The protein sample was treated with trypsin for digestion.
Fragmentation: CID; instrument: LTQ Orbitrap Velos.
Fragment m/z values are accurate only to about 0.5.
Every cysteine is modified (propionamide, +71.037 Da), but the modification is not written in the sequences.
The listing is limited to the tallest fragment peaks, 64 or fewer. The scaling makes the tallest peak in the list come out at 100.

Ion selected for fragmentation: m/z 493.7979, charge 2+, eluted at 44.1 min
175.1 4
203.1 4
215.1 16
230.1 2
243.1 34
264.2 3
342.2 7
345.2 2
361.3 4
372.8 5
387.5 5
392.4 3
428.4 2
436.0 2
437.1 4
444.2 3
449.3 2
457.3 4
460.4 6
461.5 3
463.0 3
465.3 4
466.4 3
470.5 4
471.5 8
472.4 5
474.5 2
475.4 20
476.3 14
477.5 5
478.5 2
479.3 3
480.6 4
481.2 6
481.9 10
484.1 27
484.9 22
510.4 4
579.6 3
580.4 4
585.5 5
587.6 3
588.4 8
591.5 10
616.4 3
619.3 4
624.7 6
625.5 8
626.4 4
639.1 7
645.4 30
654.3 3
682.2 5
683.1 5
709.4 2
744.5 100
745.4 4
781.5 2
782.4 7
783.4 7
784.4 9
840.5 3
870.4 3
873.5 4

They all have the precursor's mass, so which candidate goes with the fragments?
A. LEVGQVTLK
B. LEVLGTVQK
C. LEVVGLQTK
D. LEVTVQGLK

Selected: A, LEVGQVTLK. Matched ions (b and y): 12 for A, 9 for B, 8 for C and 8 for D.

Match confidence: 99%
Peak assignments: [(361.3, "y3"), (588.4, "y5"), (645.4, "y6"), (744.5, "y7"), (873.5, "y8"), (243.1, "b2"), (342.2, "b3"), (840.5, "b8"), (709.4, "b7-H2O"), (215.1, "a2"), (745.4, "y7 isotope")]